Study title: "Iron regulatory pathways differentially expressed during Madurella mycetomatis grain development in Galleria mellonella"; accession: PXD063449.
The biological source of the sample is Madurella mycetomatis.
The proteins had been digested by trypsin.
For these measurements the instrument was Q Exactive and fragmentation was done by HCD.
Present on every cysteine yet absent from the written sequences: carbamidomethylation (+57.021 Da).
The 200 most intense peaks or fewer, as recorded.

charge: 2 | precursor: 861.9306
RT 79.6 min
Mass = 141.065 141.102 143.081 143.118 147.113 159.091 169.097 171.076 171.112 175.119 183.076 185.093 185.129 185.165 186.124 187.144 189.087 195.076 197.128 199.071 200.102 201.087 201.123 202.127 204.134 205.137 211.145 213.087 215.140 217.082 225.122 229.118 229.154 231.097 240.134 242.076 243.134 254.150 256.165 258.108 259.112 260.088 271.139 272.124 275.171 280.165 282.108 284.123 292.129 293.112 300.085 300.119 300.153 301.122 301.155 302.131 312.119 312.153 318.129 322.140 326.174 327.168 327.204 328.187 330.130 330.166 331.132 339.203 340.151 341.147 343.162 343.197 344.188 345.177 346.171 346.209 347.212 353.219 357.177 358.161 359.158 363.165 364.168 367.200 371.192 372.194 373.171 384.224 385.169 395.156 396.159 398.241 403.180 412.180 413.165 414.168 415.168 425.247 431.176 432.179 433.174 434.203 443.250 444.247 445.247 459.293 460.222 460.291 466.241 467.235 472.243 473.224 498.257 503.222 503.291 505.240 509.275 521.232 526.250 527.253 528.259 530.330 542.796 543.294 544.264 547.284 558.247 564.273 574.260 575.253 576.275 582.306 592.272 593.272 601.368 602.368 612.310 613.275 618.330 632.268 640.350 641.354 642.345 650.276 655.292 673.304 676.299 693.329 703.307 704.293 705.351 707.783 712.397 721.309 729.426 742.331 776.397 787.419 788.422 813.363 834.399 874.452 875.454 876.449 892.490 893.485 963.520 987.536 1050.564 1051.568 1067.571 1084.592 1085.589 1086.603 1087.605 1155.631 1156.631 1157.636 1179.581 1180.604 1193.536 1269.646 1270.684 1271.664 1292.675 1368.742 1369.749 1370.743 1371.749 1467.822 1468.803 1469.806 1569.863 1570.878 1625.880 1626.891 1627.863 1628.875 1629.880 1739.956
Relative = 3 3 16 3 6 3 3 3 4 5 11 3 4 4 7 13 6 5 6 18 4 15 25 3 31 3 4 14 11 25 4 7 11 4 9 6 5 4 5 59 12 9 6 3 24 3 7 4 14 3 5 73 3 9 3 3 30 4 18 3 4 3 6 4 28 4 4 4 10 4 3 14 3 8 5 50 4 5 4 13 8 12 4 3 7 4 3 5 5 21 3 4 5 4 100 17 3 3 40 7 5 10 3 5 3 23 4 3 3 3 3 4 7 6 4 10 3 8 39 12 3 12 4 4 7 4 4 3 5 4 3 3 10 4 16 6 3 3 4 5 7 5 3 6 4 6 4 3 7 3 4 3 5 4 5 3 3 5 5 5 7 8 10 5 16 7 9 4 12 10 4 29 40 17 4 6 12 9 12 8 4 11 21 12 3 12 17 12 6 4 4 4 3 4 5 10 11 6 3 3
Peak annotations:
  147.113 y1 +K
  204.134 y2 +G
  275.171 y3 +A
  346.209 y4 +A
  459.293 y5 +I
  530.330 y6 +A
  601.368 y7 +A
  729.426 y8 +Q
  892.490 y9 +Y
  963.520 y10 +A
  1050.564 y11 +S
  1292.675 y13 +IE
  201.087 b2 +[Acetyl]-AS
  330.130 b3 +E
  431.176 b4 +T
  544.264 b5 +I
  673.304 b6 +E
  1193.536 b11
  186.124 y2-H2O
  712.397 y8-NH3
  875.454 y9-NH3
  183.076 b2-H2O
  312.119 b3-H2O
  413.165 b4-H2O
  526.250 b5-H2O
  655.292 b6-H2O
  742.331 b7-H2O
  813.363 b8-H2O
  302.131 a3
  403.180 a4
  200.102 int AAG
  256.165 int AAI
  271.139 int QAA
  300.119 int SET-H2O
  312.153 int IES-H2O
  318.129 int SET
  322.140 int SAY
  327.204 int AAIA
  330.166 int IES
  363.165 int AYQ
  384.224 int QAAI
  434.203 int AYQA
  473.224 int ETIE
  205.137 y2 iso1
  301.122 int SET-H2O iso1
  331.132 b3 iso1
  347.212 y4 iso1
  364.168 int AYQ iso1
  414.168 b4-H2O iso1
  415.168 b4-H2O iso2
  432.179 b4 iso1
  527.253 b5-H2O iso1
  528.259 b5-H2O iso2
  602.368 y7 iso1
  893.485 y9 iso1
  1051.568 y11 iso1
Putative peptide: [Acetyl]-ASETIESAYQAAIAAGK, probability 99%
PTMs: acetylation on the N-terminus | Elemental formula: C74H119N19O28 | Precursor mass error: -0.3 ppm | Residues the ladder does not order: A1-S2
Likely also present: AADIVGSDIIGTVVNAPLSFHTQVR/3 at m/z 860.80, with b2 143.081, y1 175.119, b3 258.108, b4 371.192, y4 503.291, y5 640.350, y6 787.419, y7 874.452, y8 987.536, y9 1084.592, y10 1155.631, y12 1368.742, y15 1625.880